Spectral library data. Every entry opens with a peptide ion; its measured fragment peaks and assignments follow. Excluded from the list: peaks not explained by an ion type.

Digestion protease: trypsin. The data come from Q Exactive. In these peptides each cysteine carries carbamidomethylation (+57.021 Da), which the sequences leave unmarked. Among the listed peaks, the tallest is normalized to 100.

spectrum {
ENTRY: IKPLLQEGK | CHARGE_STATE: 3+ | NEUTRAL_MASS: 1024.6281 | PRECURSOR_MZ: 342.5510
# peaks
101.0706 8 immonium Q
101.1079 4 immonium K
102.0558 4 immonium E
129.1025 100 y1-H2O
130.0866 20 y1-NH3
147.1133 21 y1
186.1243 10 y2-H2O
187.1084 4 y2-NH3
204.1348 40 y2
225.1597 5 b2-NH3
242.1870 3 b2
311.2456 9 a3
315.1311 4 int(QEG)
315.1662 27 y3-H2O
321.2303 3 b3-H2O
322.2114 4 b3-NH3
324.2295 7 int(PLL)
333.1776 11 y3
339.2409 12 b3
424.3300 12 a4
435.2978 3 b4-NH3
443.2272 11 y4-H2O
444.2101 39 y4-NH3
452.3239 4 b4
461.2373 6 y4
574.3196 8 y5
687.4020 7 y6
}
Assignment confidence: 99%

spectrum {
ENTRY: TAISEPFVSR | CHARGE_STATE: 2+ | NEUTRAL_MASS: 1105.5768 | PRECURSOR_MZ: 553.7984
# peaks
102.0555 5 immonium E
112.0873 1 immonium R-NH3
120.0815 14 immonium F
145.0977 53 a2
157.1336 4 int(AI-CO)
158.0929 4 y1-NH3
173.0926 42 b2
173.1287 3 int(IS-CO)
175.1196 12 y1
183.1134 6 int(IS-H2O)
185.1292 2 int(AI)
187.1082 2 int(VS)
199.0714 2 int(SE-H2O)
201.1241 6 int(IS)
217.0821 3 int(SE)
245.1285 21 y2-NH3
262.1515 5 y2
286.1771 2 b3
314.1343 1 int(SEP)
344.1959 10 y3-NH3
355.1986 2 b4-H2O
361.2197 3 y3
461.2029 1 int(SEPF)
508.2886 5 y4
587.3335 1 y5-H2O
588.3185 11 y5-NH3
605.3420 100 y5
716.3682 2 y6-H2O
734.3884 8 y6
803.4041 5 y7-H2O
804.3972 1 y7-NH3
821.4180 84 y7
934.5040 34 y8
}
Assignment confidence: 99%

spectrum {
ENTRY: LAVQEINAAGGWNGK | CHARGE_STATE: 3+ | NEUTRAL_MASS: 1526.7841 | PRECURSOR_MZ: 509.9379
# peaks
101.0716 17 immonium Q
102.0560 11 immonium E
129.1026 59 y1-H2O
130.0868 18 y1-NH3
147.1132 37 y1
157.1340 31 a2
159.0923 66 immonium W
185.1291 37 b2
204.1348 39 y2
228.1348 37 int(VQ)
244.1085 10 int(GW)
257.1250 14 int(NAA)
258.1083 21 int(QE)
284.1985 11 b3
299.1732 13 int(AVQ)
318.1787 48 y3
357.1787 17 int(VQE)
371.1929 11 int(QEI)
412.2568 8 b4
428.2150 13 int(AVQE)
487.2313 9 y4-NH3
504.2598 13 y4
541.2978 33 b5
561.2784 20 y5
601.2744 11 y6-NH3
618.3007 100 y6
689.3387 30 y7
760.3715 8 y8
}
Assignment confidence: 99%

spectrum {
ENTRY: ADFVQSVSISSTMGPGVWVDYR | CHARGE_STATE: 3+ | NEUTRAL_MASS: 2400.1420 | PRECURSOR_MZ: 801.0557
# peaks
101.0716 3 immonium Q
104.0535 11 immonium M
120.0813 89 immonium F
127.0861 3 int(GP-CO)
136.0756 12 immonium Y
155.0809 16 int(GP)
158.0915 2 y1-NH3
159.0778 3 a2
173.1285 9 int(SI-CO)
175.1188 15 y1
187.0718 9 b2
198.0875 4 int(QS-H2O)
201.1238 4 int(SI)
212.1032 5 int(GPG)
216.0975 7 int(QS)
228.1337 4 int(VQ)
254.1502 4 int(PGV)
297.1542 3 int(VQS-H2O)
315.1675 3 int(VQS)
321.1568 4 y2-NH3
334.1402 22 b3
338.1818 100 y2
453.2038 3 y3
496.2515 10 y8 2+
552.2768 6 y4
654.3213 4 int(PGVWVD)
738.3580 33 y5
747.3673 4 b7
837.4269 6 y6
894.4388 14 y7
991.4982 35 y8
1048.5269 36 y9
1179.5503 8 y10
}
Assignment confidence: 99%